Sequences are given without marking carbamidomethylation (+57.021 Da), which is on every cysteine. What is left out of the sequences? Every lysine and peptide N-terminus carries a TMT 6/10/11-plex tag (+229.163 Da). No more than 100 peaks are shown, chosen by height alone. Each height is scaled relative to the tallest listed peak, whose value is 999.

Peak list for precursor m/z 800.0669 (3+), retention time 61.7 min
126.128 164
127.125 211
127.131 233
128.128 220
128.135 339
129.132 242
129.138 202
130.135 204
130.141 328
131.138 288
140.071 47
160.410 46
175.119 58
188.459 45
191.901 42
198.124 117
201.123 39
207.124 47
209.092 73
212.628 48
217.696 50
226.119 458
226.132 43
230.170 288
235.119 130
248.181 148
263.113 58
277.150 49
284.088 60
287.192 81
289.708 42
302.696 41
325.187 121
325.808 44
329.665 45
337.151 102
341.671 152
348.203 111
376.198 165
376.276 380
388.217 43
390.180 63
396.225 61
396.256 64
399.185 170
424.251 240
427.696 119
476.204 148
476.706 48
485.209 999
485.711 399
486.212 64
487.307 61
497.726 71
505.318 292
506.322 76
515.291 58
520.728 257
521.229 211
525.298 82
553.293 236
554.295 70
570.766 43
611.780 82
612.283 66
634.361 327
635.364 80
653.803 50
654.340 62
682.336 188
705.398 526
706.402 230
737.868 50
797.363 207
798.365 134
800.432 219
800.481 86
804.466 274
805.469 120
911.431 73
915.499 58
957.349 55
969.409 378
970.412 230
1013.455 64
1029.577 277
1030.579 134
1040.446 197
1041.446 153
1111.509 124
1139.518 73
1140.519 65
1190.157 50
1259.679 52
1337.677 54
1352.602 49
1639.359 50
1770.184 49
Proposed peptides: {"GHEEN(+0.98)GDAVTEPQVAEEK": "99%"}
Chemical formula: C95[13C]8H162N24[15N]2O39
Calculated mass: 2397.1702 Da
Error: +3.6 ppm
Intensity explained: 82%
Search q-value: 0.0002
Protein: ATP-binding cassette sub-family F member 2 (Abcf2, Q99LE6)
Residues: 26-43
Taxon: Mus musculus
Stretches of unproven order: T10-E11, P12-Q13
Fragment matches: 376.276 y1, 505.318 y2, 634.361 y3, 705.398 y4, 804.466 y5, 1029.577 y7, 515.291 y7(2+), 1259.679 y9, 287.192 b1, 424.251 b2, 212.628 b2(2+), 553.293 b3, 277.150 b3(2+), 682.336 b4, 341.671 b4(2+), 797.363 b5, 399.185 b5(2+), 427.696 b6(2+), 969.409 b7, 485.209 b7(2+), 1040.446 b8, 520.728 b8(2+), 1139.518 b9, 487.307 y2-H2O, 915.499 y6-NH3, 390.180 b5-H2O(2+), 476.204 b7-H2O(2+), 611.780 b10-H2O(2+), 396.256 a2, 525.298 a3, 654.340 a4, 198.124 int. PQ-CO, 201.123 int. VT, 226.119 int. PQ, 325.187 int. PQV, 396.225 int. PQVA, 230.170 tag ion, 126.128 reporter ion, 127.125 reporter ion, 127.131 reporter ion, 128.128 reporter ion, 128.135 reporter ion, 129.132 reporter ion, 129.138 reporter ion, 130.135 reporter ion, 130.141 reporter ion, 131.138 reporter ion, 476.706 b7-H2O(2+)+i, 485.711 b7(2+)+i, 486.212 b7(2+)+2i, 506.322 y2+i, 521.229 b8(2+)+i, 554.295 b3+i, 612.283 b10-H2O(2+)+i, 635.364 y3+i, 706.402 y4+i, 798.365 b5+i, 805.469 y5+i, 970.412 b7+i, 1030.579 y7+i, 1041.446 b8+i, 1140.519 b9+i

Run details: Source organism: Mus musculus. Experimental condition: material: spinal cord, Triton X-100 insoluble fraction; extract: 0.5% Triton X-100 insoluble fraction. The digestion used trypsin. The mass spectrometer was Orbitrap Fusion Lumos.